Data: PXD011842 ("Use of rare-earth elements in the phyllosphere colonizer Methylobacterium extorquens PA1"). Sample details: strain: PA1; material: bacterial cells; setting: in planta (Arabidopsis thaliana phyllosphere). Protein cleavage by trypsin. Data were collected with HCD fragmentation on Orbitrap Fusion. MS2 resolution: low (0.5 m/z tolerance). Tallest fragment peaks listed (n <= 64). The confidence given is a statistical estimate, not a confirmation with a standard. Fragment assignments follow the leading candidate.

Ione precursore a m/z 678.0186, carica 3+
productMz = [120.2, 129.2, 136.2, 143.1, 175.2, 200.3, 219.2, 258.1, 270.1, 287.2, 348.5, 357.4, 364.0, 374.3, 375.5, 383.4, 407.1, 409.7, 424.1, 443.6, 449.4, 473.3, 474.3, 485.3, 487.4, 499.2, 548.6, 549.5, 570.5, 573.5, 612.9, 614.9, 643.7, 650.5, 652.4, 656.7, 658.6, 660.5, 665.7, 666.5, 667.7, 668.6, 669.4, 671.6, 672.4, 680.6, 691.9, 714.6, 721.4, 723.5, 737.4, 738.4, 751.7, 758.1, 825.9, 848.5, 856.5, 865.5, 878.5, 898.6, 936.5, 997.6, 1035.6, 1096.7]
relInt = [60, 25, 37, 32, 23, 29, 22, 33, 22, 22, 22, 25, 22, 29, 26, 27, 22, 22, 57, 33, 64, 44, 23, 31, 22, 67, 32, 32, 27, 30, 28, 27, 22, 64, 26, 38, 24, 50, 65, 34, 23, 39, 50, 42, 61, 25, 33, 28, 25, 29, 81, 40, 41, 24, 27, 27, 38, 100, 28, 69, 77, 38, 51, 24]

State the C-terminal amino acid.
Arginine, R.

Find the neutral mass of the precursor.
That works out to 2031.034 Da: (m/z − 1.00728) × 3.

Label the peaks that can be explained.
imm F = 120.2, b2++ = 143.1, y1 = 175.2, y3 = 374.3, b9++ = 499.2, y5 = 650.5, precursor-H2O+++ = 672.4, b13++ = 691.9, a7 = 723.5, y6 = 737.4, y6 isotope = 738.4, y7-NH3 = 848.5, y7 = 865.5, b8 = 898.6, y8 = 936.5, b9 = 997.6, y9 = 1035.6, b10 = 1096.7

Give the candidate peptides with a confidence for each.
1) FHGQPIAFVVAQSFEQAR (confident, 99%)

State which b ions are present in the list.
b2, b8, b9, b10 and b13.

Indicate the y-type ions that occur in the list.
y1, y3, y5, y6, y7, y8 and y9.